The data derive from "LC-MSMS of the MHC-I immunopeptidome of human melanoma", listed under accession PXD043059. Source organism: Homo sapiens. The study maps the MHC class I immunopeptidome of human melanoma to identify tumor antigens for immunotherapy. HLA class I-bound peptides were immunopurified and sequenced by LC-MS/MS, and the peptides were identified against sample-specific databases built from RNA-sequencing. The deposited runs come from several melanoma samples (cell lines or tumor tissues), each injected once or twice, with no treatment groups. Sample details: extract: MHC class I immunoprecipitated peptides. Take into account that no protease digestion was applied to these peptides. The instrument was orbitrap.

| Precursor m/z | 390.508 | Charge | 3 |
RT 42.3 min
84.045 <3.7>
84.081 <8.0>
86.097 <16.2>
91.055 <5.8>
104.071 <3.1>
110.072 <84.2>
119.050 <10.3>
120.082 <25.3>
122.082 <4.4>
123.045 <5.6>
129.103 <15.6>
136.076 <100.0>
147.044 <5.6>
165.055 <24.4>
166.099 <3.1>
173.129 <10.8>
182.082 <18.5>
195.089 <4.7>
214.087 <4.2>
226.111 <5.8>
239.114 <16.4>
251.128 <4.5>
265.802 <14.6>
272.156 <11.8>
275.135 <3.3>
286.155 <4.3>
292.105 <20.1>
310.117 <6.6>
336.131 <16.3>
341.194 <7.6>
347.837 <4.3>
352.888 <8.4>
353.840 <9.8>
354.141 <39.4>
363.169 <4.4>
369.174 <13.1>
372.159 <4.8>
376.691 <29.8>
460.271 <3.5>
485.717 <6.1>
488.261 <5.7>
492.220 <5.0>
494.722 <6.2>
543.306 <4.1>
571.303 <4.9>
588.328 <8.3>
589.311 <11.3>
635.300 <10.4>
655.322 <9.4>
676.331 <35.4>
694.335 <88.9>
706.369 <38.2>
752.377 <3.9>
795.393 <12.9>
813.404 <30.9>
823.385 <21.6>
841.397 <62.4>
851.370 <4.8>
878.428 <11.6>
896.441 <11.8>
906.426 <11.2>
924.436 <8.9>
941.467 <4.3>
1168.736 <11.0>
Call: HTDPSRFM[Oxidation]Y (high, 99%)
Modified residues: oxidation on M8
Share of listed intensity explained: 57%
Backbone bonds with an ion: 5 of 8
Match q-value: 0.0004
Source protein: Neuron navigator 3 (NAV3, Q8IVL0)
Stretches of unproven order: H1-T2, P4-R6
Assignments: {"H immonium": 110.07, "F immonium": 120.08, "Y immonium": 136.08, "y1": 182.08, "b2": 239.11, "b3-H2O": 336.13, "PSR internal": 341.19, "b3": 354.14, "precursor-CH4SO+++": 369.17, "b8-H2O++": 485.72, "PSRF internal": 488.26, "b8++": 494.72, "PSRFM[Oxidation] internal": 635.30, "y5-CH4SO": 655.32, "b6": 694.34, "y6-CH4SO": 752.38, "a7": 813.40, "b7-H2O": 823.39, "b7": 841.40, "b8-CH4SO": 924.44}